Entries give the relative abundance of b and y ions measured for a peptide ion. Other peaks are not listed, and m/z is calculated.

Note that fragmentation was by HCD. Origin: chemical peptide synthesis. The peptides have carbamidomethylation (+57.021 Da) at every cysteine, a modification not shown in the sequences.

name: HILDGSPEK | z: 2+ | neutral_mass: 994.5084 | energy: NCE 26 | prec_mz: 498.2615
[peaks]
858.457;28 <y8>
849.410;12 <b8>
745.373;100 <y7>
632.289;13 <y6>
623.315;16 <b6>
536.283;2 <b5>
517.262;24 <y5>
479.261;14 <b4>
460.240;2 <y4>
373.208;25 <y3>
364.234;6 <b3>
276.155;3 <y2>
251.150;80 <b2>
147.113;15 <y1>